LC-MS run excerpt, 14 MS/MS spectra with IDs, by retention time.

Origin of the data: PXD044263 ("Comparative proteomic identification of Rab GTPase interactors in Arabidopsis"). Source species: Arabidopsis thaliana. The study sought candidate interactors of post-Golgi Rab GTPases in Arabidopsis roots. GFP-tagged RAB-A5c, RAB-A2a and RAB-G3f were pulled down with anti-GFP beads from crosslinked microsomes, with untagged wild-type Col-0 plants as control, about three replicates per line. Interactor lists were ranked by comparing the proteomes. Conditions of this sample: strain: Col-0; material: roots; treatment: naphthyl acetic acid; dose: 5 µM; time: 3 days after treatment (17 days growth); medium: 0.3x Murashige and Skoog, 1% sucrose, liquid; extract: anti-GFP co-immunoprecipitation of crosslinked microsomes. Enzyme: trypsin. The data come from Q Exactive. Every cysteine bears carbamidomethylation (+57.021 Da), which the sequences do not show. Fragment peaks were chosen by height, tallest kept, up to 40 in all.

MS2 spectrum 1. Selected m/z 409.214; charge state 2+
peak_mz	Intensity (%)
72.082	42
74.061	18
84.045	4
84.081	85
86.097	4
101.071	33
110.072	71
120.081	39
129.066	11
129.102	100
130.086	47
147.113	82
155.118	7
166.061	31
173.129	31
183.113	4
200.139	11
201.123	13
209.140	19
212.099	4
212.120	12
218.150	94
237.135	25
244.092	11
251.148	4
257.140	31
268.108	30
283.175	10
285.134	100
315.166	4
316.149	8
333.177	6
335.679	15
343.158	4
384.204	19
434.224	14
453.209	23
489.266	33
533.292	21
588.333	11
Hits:
1. FHVTDAK	very strong, 99%
Modifications: none; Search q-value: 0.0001; Observed mass: 816.413 Da
Fragment matches: {"immonium V": 72.082, "immonium T": 74.061, "immonium K-NH3": 84.081, "immonium H": 110.072, "immonium F": 120.081, "y1-H2O": 129.102, "y1-NH3": 130.086, "y1": 147.113, "y2-H2O": 200.139, "y2-NH3": 201.123, "int HV-CO": 209.140, "y2": 218.150, "int HV": 237.135, "a2": 257.140, "b2": 285.134, "y3-H2O": 315.166, "y3-NH3": 316.149, "y3": 333.177, "y6++": 335.679, "b3": 384.204, "y4": 434.224, "int HVTD": 453.209, "y5": 533.292}

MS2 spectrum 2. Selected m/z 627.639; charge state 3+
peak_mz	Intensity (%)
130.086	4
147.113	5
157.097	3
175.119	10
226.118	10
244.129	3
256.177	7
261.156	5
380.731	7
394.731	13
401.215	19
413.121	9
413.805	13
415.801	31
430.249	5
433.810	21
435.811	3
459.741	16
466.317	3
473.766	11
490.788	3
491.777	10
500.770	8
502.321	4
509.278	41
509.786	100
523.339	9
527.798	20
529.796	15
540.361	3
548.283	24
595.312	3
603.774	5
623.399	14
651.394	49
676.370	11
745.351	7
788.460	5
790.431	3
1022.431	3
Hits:
1. RVPLGQHASQDGQDMNK	very strong, 99%
Modifications: none; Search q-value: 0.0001; Observed mass: 1879.895 Da
Fragment matches: {"y1-NH3": 130.086, "y1": 147.113, "y2-NH3": 244.129, "b2": 256.177, "y2": 261.156, "b7++": 394.731, "b8++": 430.249, "b4": 466.317, "b9++": 473.766, "b5": 523.339, "b11++": 595.312, "a6": 623.399, "b6": 651.394, "b14++": 745.351, "b7": 788.460, "y9": 1022.431}

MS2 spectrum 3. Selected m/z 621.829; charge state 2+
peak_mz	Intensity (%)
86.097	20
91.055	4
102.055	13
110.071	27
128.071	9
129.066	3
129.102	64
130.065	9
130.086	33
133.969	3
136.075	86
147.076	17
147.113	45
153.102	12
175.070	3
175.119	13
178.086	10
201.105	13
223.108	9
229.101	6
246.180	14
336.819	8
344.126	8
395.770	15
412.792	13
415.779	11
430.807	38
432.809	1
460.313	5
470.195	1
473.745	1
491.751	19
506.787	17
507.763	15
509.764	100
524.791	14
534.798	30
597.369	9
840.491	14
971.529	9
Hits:
1. SSPMDKHTLVK	very strong, 99%
Modifications: none; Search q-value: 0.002; Observed mass: 1241.643 Da
Fragment matches: {"immonium L/I": 86.097, "immonium H": 110.071, "y1-H2O": 129.102, "y1-NH3": 130.086, "a2": 147.076, "y1": 147.113, "b2": 175.070, "y2": 246.180, "int PMD": 344.126, "y4": 460.313, "y9++": 534.798, "y5": 597.369, "y7": 840.491, "y8": 971.529}

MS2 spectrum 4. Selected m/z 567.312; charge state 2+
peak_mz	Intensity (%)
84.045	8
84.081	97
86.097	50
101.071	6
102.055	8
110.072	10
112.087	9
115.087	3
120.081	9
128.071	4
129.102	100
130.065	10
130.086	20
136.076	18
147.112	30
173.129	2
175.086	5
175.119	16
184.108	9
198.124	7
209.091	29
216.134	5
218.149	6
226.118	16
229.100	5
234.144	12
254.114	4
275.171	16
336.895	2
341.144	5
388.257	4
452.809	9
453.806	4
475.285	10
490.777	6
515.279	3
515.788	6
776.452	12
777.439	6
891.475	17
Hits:
1. NKDTSLSIGAK	very strong, 99%
Modifications: none; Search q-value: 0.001; Observed mass: 1132.609 Da
Fragment matches: {"immonium K-NH3": 84.081, "immonium L/I": 86.097, "y1-H2O": 129.102, "y1-NH3": 130.086, "y1": 147.112, "y2": 218.149, "b2-NH3": 226.118, "y3": 275.171, "b3-NH3": 341.144, "y4": 388.257, "y5": 475.285, "y8": 776.452, "y9": 891.475}

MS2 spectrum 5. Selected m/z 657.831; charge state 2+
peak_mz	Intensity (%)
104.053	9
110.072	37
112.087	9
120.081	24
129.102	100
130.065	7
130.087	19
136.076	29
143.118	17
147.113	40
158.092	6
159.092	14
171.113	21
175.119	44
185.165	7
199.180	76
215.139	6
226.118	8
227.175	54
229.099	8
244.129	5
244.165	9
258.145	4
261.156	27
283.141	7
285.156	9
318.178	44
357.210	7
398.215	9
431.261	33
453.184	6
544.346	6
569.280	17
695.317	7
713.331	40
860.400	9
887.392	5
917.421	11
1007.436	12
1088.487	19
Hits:
1. LLGNGFGSGGGHGGK	very strong, 99%
Modifications: none; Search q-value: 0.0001; Observed mass: 1313.647 Da
Fragment matches: {"immonium H": 110.072, "immonium F": 120.081, "y1-H2O": 129.102, "y1-NH3": 130.087, "int LG-CO": 143.118, "y1": 147.113, "int LG": 171.113, "a2": 199.180, "b2": 227.175, "y3-NH3": 244.129, "y3": 261.156, "int LGN": 285.156, "y4": 398.215, "y7": 569.280, "y9-H2O": 695.317, "y9": 713.331, "y10": 860.400, "y11": 917.421, "y13": 1088.487}

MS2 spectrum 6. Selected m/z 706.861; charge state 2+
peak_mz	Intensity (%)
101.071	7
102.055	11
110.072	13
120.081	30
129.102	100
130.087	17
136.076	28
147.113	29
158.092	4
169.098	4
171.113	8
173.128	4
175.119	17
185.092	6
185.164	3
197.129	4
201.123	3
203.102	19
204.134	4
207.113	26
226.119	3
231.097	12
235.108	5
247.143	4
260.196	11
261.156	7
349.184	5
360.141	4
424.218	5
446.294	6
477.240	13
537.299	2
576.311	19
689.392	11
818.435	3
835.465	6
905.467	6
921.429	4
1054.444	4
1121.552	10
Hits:
1. KYSIDCAESVIK	very strong, 99%
Modifications: only the fixed ones; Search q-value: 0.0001; Observed mass: 1411.707 Da
Fragment matches: {"immonium E": 102.055, "y1-H2O": 129.102, "y1-NH3": 130.087, "immonium Y": 136.076, "y1": 147.113, "y2": 260.196, "y4": 446.294, "y8": 921.429, "b9": 1054.444, "y10": 1121.552}

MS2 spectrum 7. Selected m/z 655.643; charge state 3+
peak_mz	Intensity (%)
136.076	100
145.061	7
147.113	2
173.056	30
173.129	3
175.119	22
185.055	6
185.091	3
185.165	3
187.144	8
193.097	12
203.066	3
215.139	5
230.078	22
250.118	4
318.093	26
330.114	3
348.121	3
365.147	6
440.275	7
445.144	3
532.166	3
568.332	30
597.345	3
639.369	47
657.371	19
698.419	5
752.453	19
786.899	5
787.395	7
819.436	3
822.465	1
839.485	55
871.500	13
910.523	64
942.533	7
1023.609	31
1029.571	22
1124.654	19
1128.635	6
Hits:
1. DGGYSDDMTLASLAGAHKR	very strong, 99%
Modifications: none; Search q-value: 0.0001; Observed mass: 1963.907 Da
Fragment matches: {"immonium Y": 136.076, "a2": 145.061, "b2": 173.056, "y1": 175.119, "int SD-H2O": 185.055, "int TL-CO": 187.144, "int SD": 203.066, "int TL": 215.139, "b3": 230.078, "int SDD": 318.093, "int DMT-H2O": 330.114, "int DMT": 348.121, "int GGYS": 365.147, "y3": 440.275, "y5": 568.332, "y6": 639.369, "y7": 752.453, "y15++": 786.899, "y15++ isotope": 787.395, "y8-NH3": 822.465, "y8": 839.485, "y9": 910.523, "y10": 1023.609, "y11": 1124.654}

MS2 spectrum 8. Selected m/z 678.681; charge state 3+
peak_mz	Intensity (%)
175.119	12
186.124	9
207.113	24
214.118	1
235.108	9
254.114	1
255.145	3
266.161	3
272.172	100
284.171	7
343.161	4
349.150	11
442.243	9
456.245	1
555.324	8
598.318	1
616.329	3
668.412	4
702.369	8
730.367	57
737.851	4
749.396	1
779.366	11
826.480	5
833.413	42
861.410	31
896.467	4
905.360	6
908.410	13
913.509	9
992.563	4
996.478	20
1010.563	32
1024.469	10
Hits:
1. RLGMGTNMYPSSALLGTHK	very strong, 99%
Modifications: none; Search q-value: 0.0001; Observed mass: 2033.021 Da
Fragment matches: {"y2-H2O": 266.161, "y2": 284.171, "int PSSA": 343.161, "y4": 442.243, "int PSSAL": 456.245, "y5": 555.324, "b6-H2O": 598.318, "b6": 616.329, "y6": 668.412, "a7": 702.369, "b7": 730.367, "y8": 826.480, "a8": 833.413, "b8": 861.410, "y9": 913.509, "y10-H2O": 992.563, "a9": 996.478, "y10": 1010.563, "b9": 1024.469}

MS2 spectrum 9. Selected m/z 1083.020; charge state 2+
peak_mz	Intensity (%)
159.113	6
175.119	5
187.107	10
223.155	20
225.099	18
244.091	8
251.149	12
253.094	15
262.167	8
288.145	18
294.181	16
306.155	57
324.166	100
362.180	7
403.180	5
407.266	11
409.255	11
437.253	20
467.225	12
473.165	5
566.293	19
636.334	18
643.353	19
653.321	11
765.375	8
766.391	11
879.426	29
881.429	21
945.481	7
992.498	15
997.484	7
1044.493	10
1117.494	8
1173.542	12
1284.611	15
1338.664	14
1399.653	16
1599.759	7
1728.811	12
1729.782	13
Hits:
1. VSHIESLDYEINENDLFK	very strong, 99%
Modifications: none; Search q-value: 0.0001; Observed mass: 2164.025 Da
Fragment matches: {"a2": 159.113, "b2": 187.107, "int HI-CO": 223.155, "int SH": 225.099, "int NE": 244.091, "int HI": 251.149, "y2": 294.181, "b3-H2O": 306.155, "b3": 324.166, "y3": 407.266, "a4": 409.255, "b4": 437.253, "int SHIE": 467.225, "int NEND": 473.165, "b5": 566.293, "y5": 636.334, "b6": 653.321, "y6": 765.375, "y7": 879.426, "b8": 881.429, "y8": 992.498, "b9": 1044.493, "b10": 1173.542, "y10": 1284.611, "y11": 1399.653, "y13": 1599.759, "y14": 1728.811}

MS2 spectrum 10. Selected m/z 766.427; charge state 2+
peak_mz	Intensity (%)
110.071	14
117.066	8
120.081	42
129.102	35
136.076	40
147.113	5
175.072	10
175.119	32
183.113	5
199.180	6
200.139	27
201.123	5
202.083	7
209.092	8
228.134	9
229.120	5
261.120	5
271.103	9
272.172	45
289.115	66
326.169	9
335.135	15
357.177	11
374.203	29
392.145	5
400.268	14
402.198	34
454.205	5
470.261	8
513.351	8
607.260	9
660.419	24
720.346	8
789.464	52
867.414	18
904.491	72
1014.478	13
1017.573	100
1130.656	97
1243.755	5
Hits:
1. SSNILLDEFLKPR	very strong, 99%
Modifications: none; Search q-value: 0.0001; Observed mass: 1530.839 Da
Fragment matches: {"immonium F": 120.081, "b2": 175.072, "y1": 175.119, "int NI-CO": 200.139, "int LD-CO": 201.123, "int SN": 202.083, "int NI": 228.134, "int LD": 229.120, "a3": 261.120, "b3-H2O": 271.103, "y2": 272.172, "b3": 289.115, "a4": 374.203, "int DEF": 392.145, "y3": 400.268, "b4": 402.198, "y4": 513.351, "y5": 660.419, "y6": 789.464, "y7": 904.491, "y8": 1017.573, "y9": 1130.656}

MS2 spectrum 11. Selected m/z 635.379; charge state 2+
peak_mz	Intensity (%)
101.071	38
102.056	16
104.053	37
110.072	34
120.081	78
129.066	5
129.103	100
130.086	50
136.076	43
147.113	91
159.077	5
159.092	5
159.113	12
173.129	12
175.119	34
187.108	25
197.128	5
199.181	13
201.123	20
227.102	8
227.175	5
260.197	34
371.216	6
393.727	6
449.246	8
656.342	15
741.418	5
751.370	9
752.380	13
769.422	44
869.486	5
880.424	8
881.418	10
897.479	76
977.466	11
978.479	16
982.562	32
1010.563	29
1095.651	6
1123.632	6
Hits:
1. DVGRDLLQLLK	very strong, 99%
Modifications: none; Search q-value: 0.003; Observed mass: 1268.743 Da
Fragment matches: {"immonium Q": 101.071, "y1-H2O": 129.103, "y1-NH3": 130.086, "y1": 147.113, "a2": 187.108, "int LL-CO": 199.181, "int LL": 227.175, "y2": 260.197, "b8++": 449.246, "b6": 656.342, "b7": 769.422, "a8": 869.486, "b8": 897.479, "b9": 1010.563}

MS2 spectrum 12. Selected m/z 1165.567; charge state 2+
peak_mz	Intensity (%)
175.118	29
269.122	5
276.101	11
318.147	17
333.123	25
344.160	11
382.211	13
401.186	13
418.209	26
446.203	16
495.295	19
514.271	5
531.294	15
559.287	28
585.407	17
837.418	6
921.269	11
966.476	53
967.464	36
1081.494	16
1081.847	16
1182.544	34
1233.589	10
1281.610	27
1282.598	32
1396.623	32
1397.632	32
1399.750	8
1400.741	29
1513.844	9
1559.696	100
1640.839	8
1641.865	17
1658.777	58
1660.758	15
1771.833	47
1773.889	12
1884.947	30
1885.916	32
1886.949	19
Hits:
1. GAM[Oxidation]GILLVYDVTDESSFNNIR	very strong, 99%
Modifications: oxidation on M3; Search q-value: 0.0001; Observed mass: 2329.119 Da
Fragment matches: {"y1": 175.118, "b4-CH4SO": 269.122, "b3": 276.101, "int M[Oxidation]GI": 318.147, "b4": 333.123, "b5-CH4SO": 382.211, "a5": 418.209, "b5": 446.203, "b6-CH4SO": 495.295, "a6": 531.294, "b6": 559.287, "y7": 837.418, "y8": 966.476, "y9": 1081.494, "y10": 1182.544, "y11": 1281.610, "y12": 1396.623, "y12 isotope": 1397.632, "y13": 1559.696, "y14": 1658.777, "y15": 1771.833, "y16": 1884.947}

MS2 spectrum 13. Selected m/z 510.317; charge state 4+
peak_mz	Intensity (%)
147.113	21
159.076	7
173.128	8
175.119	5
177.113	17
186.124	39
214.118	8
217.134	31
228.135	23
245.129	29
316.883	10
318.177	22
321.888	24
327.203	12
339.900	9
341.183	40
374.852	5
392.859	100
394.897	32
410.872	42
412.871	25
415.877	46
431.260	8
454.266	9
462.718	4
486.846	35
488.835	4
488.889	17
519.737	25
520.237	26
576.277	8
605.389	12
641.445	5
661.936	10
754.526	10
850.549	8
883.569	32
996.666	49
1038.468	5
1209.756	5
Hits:
1. TGISIPFINVLELRPLKK	strong, 90%
Modifications: none; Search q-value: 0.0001; Observed mass: 2037.239 Da
Fragment matches: {"y1": 147.113, "b2": 159.076, "int INV": 327.203, "b4-H2O": 341.183, "b5-H2O": 454.266, "y10++": 605.389, "y5": 641.445, "y11++": 661.936, "y6": 754.526, "y7": 883.569, "y8": 996.666, "y10": 1209.756}

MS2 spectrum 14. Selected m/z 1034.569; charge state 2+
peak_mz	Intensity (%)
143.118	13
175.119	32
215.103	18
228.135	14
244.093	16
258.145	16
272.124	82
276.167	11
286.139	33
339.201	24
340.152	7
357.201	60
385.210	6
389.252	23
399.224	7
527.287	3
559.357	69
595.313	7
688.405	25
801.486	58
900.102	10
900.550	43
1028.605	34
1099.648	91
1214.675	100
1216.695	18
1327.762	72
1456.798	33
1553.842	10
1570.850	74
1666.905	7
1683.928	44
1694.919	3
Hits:
1. VDGILNELDAQVLEGILTR	very strong, 99%
Modifications: none; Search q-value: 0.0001; Observed mass: 2067.123 Da
Fragment matches: {"y1": 175.119, "b2": 215.103, "int LN": 228.135, "int NE": 244.093, "b3": 272.124, "y2": 276.167, "int DGI": 286.139, "b4": 385.210, "y3": 389.252, "int DGIL": 399.224, "y5": 559.357, "b6-NH3": 595.313, "y6": 688.405, "y7": 801.486, "y8": 900.550, "y9": 1028.605, "y10": 1099.648, "y11": 1214.675, "y12": 1327.762, "y13": 1456.798, "y14": 1570.850, "y15-NH3": 1666.905, "y15": 1683.928}